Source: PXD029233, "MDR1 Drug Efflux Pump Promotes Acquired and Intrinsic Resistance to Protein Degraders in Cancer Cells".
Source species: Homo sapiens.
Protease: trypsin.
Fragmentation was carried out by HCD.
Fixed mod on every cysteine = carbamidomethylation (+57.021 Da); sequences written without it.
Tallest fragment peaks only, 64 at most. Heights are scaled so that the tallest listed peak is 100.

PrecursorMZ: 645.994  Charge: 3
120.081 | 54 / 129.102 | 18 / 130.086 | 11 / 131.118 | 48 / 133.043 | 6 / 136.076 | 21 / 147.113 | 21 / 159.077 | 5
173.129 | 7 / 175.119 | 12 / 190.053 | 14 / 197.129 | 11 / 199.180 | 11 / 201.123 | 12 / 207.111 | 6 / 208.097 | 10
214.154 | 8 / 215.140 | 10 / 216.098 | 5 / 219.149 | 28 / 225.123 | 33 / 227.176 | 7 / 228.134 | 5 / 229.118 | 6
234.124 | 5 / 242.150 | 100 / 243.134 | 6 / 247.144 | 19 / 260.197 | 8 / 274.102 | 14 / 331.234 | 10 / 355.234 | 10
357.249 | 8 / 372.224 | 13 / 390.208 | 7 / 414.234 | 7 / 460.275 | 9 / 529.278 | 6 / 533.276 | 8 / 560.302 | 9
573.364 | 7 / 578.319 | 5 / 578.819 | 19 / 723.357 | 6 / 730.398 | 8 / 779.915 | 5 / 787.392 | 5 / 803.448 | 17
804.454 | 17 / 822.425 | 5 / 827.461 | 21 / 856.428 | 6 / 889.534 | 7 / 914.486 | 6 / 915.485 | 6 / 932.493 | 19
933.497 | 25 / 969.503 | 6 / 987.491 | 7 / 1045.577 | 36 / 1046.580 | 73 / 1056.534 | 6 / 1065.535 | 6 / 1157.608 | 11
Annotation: 147.11 [y1+], 372.22 [y4+], 560.30 [y6+], 827.46 [y9+], 414.23 [y9++], 987.49 [y10+], 247.14 [b2+], 129.10 [y1-H2O+], 130.09 [y1-NH3+], 201.12 [y2-NH3+], 219.15 [a2+], 216.10 [int. SGA], 120.08 [imm F], 133.04 [imm C(cam)]
Candidate: FVLSGANIM[Oxidation]CPGLTSPGAK - good
PTMs: oxidation on M9 | Elemental formula: C84H138N22O26S2 | Monoisotopic mass: 1934.9594 Da | Share of listed intensity explained: 25% | Cleavages seen: 6 of 18 | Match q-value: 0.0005 | Precursor neutral mass: 1934.960 Da | Stretches of unproven order: F1-V2, L3-M9, P11-L13, T14-S15, P16-A18